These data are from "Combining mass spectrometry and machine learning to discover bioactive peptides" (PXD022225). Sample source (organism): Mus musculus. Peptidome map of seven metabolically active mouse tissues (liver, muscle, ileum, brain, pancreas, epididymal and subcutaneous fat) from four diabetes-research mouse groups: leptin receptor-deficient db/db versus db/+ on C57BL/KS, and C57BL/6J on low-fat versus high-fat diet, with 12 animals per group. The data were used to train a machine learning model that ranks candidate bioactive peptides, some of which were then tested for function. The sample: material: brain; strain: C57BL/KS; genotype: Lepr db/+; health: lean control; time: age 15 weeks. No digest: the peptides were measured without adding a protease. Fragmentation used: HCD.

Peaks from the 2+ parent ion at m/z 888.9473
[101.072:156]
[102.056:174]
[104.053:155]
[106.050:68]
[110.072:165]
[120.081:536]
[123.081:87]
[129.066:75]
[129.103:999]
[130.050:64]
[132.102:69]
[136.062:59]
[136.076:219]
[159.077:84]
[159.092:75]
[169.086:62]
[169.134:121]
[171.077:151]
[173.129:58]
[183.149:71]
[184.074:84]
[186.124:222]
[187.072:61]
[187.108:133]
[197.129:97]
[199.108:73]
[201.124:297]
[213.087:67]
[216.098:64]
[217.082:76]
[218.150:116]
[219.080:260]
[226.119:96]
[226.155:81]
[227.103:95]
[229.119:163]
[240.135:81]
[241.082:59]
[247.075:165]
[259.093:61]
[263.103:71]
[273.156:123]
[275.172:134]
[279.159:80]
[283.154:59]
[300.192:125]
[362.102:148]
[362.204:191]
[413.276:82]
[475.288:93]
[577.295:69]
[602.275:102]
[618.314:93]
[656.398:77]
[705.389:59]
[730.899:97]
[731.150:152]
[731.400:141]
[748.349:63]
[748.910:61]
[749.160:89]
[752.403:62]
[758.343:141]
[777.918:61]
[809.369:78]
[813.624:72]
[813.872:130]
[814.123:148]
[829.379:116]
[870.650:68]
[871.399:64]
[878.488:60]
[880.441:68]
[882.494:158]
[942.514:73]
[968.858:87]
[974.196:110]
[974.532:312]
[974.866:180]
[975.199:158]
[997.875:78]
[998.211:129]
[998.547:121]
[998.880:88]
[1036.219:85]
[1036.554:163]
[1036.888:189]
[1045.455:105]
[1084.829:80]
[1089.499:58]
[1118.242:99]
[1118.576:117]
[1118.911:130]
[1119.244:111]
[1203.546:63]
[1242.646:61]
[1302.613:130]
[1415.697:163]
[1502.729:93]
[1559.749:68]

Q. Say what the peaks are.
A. 218.15 [y2], 275.17 [y3], 362.20 [y4], 475.29 [y5], 752.40 [y14^2], 159.08 [b2], 1089.50 [b10], 1203.55 [b11], 602.28 [b11^2], 1302.61 [b12], 1415.70 [b13], 1502.73 [b14], 1559.75 [b15], 201.12 [y2-NH3], 880.44 [precursor-NH3^2], 101.07 [immonium Q], 102.06 [immonium E], 104.05 [immonium M]

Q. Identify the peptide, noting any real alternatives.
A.
1. SADEVTRAMQNVLSGKA, 90%